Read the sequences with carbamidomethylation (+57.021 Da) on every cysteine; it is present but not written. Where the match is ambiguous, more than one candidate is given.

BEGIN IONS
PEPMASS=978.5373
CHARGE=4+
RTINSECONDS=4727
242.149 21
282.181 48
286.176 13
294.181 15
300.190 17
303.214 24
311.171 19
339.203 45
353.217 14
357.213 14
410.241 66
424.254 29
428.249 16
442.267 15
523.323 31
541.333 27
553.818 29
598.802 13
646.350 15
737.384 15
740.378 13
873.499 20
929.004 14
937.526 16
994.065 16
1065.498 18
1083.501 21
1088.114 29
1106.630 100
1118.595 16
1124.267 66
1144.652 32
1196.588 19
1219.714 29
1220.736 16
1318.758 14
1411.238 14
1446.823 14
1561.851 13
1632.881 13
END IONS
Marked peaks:
y2 +RK	303.214
y5 +EVD	646.350
y9	1106.630
y9^2+	553.818
y10 +L	1219.714
y12 +QV	1446.823
y13 +D	1561.851
y15^2+ +LA	873.499
y16^2+ +Q	937.526
y17^2+ +I	994.065
y19^2+ +ST	1088.114
y20^2+ +I	1144.652
y31^3+	1124.267
b3 +LSV	300.190
b6 +VAA	541.333
y7-NH3^2+	428.249
y16-NH3^2+	929.004
b3-H2O	282.181
b6-H2O	523.323
internal IQ	242.149
internal SVV	286.176
internal PPV	294.181
internal VAAP	339.203
internal SVVA	357.213
Rank 1: LSVVAAPPVGSIGECSVISTIQLADQVLPHLLEVDRK (0.90)
Theoretical neutral mass: 3910.1238 Da; Mass error: -0.9 ppm; Explained intensity: 68%; Protein: NHL repeat-containing protein 3 (NHLRC3, Q5JS37); Protein positions: 282-318

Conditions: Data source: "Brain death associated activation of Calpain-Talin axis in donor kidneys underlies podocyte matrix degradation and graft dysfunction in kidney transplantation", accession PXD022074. Origin (species): Homo sapiens. The digest was prepared with trypsin. Data acquired on Q Exactive HF.